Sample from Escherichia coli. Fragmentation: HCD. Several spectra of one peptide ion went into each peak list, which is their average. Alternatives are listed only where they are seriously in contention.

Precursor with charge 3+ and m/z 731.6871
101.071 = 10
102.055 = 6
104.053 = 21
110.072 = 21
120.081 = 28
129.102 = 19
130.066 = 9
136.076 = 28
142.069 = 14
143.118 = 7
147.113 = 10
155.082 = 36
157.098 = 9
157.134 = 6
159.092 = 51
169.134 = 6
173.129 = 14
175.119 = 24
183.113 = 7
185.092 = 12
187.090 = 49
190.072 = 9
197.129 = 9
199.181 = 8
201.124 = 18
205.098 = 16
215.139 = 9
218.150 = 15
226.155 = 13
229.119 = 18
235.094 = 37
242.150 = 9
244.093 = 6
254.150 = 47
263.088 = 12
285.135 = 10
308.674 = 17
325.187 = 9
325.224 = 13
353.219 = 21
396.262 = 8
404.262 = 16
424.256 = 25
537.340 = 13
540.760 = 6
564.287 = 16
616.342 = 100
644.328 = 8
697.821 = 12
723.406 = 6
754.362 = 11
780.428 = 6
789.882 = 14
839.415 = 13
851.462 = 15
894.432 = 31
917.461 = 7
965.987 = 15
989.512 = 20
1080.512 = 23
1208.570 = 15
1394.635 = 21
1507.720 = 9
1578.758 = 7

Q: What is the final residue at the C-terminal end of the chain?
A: R (arginine).

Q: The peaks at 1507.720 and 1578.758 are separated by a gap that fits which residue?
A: The separation is 71.038, consistent with alanine (A) at residue mass 71.037.

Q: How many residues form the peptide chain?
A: The peptide has 20 residues.

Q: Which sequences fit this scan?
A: MMPGVVALGEGAWYDPDTKR
ID confidence: firm, 99%

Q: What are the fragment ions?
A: 102.055: E immonium | 104.053: M immonium | 129.102: GV-CO internal | 136.076: Y immonium | 155.082: PG internal | 157.098: GV internal | 159.092: W immonium | 175.119: y_1+ | 235.094: a_2+ | 242.150: ALG internal | 244.093: GEG internal | 254.150: PGV internal | 263.088: b_2+ | 308.674: y_5++ | 353.219: PGVV internal | 404.262: y_3+ | 424.256: PGVVA internal | 537.340: PGVVAL internal | 540.760: y_8++ | 616.342: y_5+ | 644.328: y_18+++ | 697.821: y_12++ | 754.362: y_13++ | 789.882: y_14++ | 839.415: y_15++ | 894.432: y_7+ | 917.461: y_17++ | 965.987: y_18++ | 1080.512: y_8+ | 1208.570: y_10+ | 1394.635: y_12+ | 1507.720: y_13+ | 1578.758: y_14+